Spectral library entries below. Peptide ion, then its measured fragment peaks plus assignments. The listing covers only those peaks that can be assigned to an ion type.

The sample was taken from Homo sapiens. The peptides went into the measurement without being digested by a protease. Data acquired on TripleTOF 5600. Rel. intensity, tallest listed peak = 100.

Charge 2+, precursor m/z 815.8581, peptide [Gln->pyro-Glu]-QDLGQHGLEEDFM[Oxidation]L
1) 110.072/10% immonium H
2) 120.080/26% immonium F
3) 279.137/18% y2
4) 340.153/12% b3
5) 541.242/5% y4
6) 634.296/6% a6
7) 662.291/19% b6
8) 719.314/5% b7
9) 783.857/5% precursor-CH4SO^2
10) 804.400/9% a8
11) 832.401/34% b8
12) 961.434/18% b9
13) 1090.482/9% b10
14) 1187.489/6% b11-H2O
15) 1205.518/100% b11
16) 1324.579/6% a12
17) 1334.566/6% b12-H2O
18) 1352.574/17% b12
19) 1387.632/5% y12-NH3
20) 1499.608/5% b13
Posterior probability: 0.99

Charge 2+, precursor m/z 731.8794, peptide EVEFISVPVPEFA
1) 237.125/27% y2
2) 358.164/31% b3
3) 463.219/100% y4
4) 505.228/32% b4
5) 600.309/13% b5-H2O
6) 659.346/57% y6
7) 758.403/15% y7
8) 845.443/10% y8
9) 883.439/15% b8-H2O
10) 1226.615/17% b11
Posterior probability: 0.99

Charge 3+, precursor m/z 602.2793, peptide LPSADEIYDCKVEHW
1) 110.071/21% immonium H
2) 136.076/21% immonium Y
3) 159.090/16% immonium W
4) 211.140/23% b2
5) 274.101/11% SAD internal
6) 342.157/30% y2
7) 401.196/12% y6^2
8) 453.187/32% y3-H2O
9) 484.233/16% b5
10) 540.245/13% y8^2
11) 564.582/100% y14^3
12) 570.267/14% y4
13) 613.283/20% b6
14) 797.847/51% y13^2
15) 846.380/29% y14^2
16) 898.393/15% y7-H2O
17) 916.405/61% y7
18) 1004.449/16% b9
19) 1061.433/12% y8-H2O
20) 1079.458/33% y8
21) 1192.540/33% y9
22) 1217.568/17% b11-H2O
23) 1436.591/27% y11
24) 1507.633/37% y12
25) 1600.741/38% b14
Posterior probability: 0.99

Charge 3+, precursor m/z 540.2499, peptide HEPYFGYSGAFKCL
1) 120.082/14% immonium F
2) 267.108/22% b2
3) 363.203/20% y3
4) 510.281/14% y4
5) 534.250/10% precursor-H2O^3
6) 638.333/20% y6
7) 674.288/10% b5
8) 703.317/10% a6
9) 725.365/29% y7
10) 731.313/100% b6
11) 894.373/19% b7
12) 928.426/6% y9-NH3
13) 981.422/11% b8
14) 1109.466/12% b10
Posterior probability: 0.99